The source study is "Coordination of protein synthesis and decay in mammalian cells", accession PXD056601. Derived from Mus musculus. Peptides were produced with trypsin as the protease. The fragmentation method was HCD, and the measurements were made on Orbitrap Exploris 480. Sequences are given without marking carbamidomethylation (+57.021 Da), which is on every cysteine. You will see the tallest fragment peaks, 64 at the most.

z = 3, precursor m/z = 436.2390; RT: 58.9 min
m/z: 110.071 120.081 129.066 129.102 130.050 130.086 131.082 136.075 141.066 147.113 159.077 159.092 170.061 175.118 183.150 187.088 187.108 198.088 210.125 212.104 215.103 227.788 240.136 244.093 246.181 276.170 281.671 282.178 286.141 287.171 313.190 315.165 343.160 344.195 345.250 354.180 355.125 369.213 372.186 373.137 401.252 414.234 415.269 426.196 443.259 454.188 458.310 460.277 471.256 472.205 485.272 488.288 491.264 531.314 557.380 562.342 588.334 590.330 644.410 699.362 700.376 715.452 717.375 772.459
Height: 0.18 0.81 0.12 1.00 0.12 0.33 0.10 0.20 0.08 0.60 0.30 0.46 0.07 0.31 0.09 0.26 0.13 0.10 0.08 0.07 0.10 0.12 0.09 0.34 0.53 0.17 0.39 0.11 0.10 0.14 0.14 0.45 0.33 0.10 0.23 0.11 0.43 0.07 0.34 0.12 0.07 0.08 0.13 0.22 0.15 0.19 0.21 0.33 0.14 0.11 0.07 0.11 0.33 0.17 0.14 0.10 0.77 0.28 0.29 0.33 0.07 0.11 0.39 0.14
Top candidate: FKASGVEGADVVK
Confidence: 99%
Modifications: none | Calculated mass: 1305.6929 Da | Mass error: +1.8 ppm | Share of listed intensity explained: 53% | Bond coverage: 9 of 12 | Precursor neutral mass: 1305.695 Da | Residues whose order the peaks leave open: F1-K2, A3-G5
Fragment assignments: 147.113 is y1, 246.181 is y2, 345.250 is y3, 460.277 is y4, 531.314 is y5, 588.334 is y6, 717.375 is y7, 276.170 is b2, 491.264 is b5, 590.330 is b6, 129.102 is y1-H2O, 130.086 is y1-NH3, 699.362 is y7-H2O, 244.093 is internal GAD, 286.141 is internal GVE, 287.171 is internal KAS, 315.165 is internal ASGV, 343.160 is internal GVEG, 344.195 is internal KASG, 373.137 is internal EGAD, 120.081 is imm. F